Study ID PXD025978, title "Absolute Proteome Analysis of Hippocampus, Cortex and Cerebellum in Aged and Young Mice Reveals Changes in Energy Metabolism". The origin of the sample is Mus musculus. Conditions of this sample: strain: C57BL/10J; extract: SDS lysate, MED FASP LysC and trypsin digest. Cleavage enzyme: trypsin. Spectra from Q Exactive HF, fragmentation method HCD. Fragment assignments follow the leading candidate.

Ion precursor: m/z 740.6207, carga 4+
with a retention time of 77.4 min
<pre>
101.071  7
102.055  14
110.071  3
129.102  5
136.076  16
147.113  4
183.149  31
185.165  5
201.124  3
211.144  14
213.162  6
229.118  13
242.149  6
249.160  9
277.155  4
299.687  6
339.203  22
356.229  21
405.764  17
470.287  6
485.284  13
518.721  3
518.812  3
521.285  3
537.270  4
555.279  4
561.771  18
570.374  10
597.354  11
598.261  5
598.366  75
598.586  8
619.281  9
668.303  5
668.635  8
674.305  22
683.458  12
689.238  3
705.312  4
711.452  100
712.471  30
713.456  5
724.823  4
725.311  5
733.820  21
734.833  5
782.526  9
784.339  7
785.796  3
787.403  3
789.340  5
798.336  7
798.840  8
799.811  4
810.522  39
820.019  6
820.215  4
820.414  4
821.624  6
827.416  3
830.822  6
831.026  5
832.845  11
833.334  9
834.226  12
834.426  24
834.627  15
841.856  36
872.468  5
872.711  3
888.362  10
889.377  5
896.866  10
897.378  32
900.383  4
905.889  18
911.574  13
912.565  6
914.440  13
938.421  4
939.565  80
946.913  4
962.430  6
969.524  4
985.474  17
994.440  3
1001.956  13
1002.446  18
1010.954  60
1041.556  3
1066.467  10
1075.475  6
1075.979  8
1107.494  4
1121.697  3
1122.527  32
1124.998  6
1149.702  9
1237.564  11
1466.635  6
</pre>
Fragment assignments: 147.113 [y1], 597.354 [y4], 914.440 [y7], 985.474 [y8], 1122.527 [y9], 561.771 [y9²⁺], 1237.564 [y10], 619.281 [y10²⁺], 705.312 [y12²⁺], 1466.635 [y13], 733.820 [y13²⁺], 798.336 [y14²⁺], 841.856 [y15²⁺], 905.889 [y16²⁺], 962.430 [y17²⁺], 1010.954 [y18²⁺], 674.305 [y18³⁺], 1075.475 [y19²⁺], 485.284 [b5], 598.366 [b6], 299.687 [b6²⁺], 711.452 [b7], 356.229 [b7²⁺], 810.522 [b8], 405.764 [b8²⁺], 939.565 [b9], 470.287 [b9²⁺], 518.812 [b10²⁺], 1149.702 [b11], 129.102 [y1-H2O], 725.311 [y13-NH3²⁺], 789.340 [y14-H2O²⁺], 832.845 [y15-H2O²⁺], 897.378 [y16-NH3²⁺], 1001.956 [y18-H2O²⁺], 1002.446 [y18-NH3²⁺], 1066.467 [y19-H2O²⁺], 570.374 [a6], 683.458 [a7], 782.526 [a8], 911.574 [a9], 183.149 [PI-CO internal], 185.165 [IV-CO internal], 201.124 [TV internal], 211.144 [PI internal], 213.162 [IV internal], 229.118 [VE internal], 242.149 [IQ internal], 339.203 [PIQ internal], 555.279 [PIQSE internal], 101.071 [immonium Q], 102.055 [immonium E], 110.071 [immonium H], 798.840 [y14²⁺ M+1], 1075.979 [y19²⁺ M+1]
Matches:
  RTVAGIIVEPIQSEGGDN(+0.98)HASDDFFRK [very high]
Mods: deamidation on N18; Calculated mass: 2958.4472 Da; Error: +2.2 ppm; Explained intensity: 76%; Precursor neutral mass: 2958.454 Da; Residues the ladder does not order: R1-G5, G16-D17, S21-D23, F24-R26